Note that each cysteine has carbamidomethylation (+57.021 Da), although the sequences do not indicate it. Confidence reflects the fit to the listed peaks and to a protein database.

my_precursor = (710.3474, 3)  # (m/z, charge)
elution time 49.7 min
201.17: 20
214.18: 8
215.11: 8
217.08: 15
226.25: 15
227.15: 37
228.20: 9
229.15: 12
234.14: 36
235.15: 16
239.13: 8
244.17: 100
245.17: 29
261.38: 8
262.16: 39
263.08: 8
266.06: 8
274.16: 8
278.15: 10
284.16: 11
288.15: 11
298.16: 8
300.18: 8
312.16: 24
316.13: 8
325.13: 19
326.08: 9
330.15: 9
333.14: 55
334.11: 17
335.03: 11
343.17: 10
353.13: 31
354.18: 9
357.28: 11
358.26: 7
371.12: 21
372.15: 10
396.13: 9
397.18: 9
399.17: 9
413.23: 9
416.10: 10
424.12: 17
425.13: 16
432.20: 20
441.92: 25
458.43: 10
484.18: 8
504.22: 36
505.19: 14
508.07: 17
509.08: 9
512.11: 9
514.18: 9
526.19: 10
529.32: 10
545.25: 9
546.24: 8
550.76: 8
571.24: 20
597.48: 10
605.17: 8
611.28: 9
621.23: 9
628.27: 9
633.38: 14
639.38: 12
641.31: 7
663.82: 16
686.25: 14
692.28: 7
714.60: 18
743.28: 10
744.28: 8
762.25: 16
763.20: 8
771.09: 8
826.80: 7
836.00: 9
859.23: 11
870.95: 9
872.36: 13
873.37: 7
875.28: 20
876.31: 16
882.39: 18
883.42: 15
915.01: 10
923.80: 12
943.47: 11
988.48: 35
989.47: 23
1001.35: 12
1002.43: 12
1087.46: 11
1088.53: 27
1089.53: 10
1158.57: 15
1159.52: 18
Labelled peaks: a2 at 217.08, b2-H2O or y2-NH3 at 227.15, y2 at 244.17, a3 at 274.16, y3 at 357.28, y4 at 458.43, b10²⁺ at 550.76, y5 at 571.24, y11²⁺ or b12-H2O²⁺ at 663.82, y6 at 686.25, y12²⁺ at 714.60, y15²⁺ at 870.95, y8 at 882.39, b17²⁺ or y17²⁺ at 943.47
Call: EDGSAELTHCFPVDITIPK
How sure: 99%
Modifications: only the fixed ones | Formula: C93H145N23O32S | Monoisotopic mass: 2128.0147 Da | Bonds covered: 9 of 18 | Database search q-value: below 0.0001 | Neutral mass: 2128.020 Da | Residues the ladder does not order: E1-S4, A5-L7, T8-C10, P12-V13, P18-K19

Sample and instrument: Organism: Bacillus subtilis subsp. subtilis NCIB 3610 = ATCC 6051 = DSM 10. Sample details: strain: NCIB 3610; material: pellicle biofilm cells; time: 32 h. Digestion of the proteins employed trypsin. Fragmentation type: HCD. MS2 resolution: low (0.5 m/z tolerance).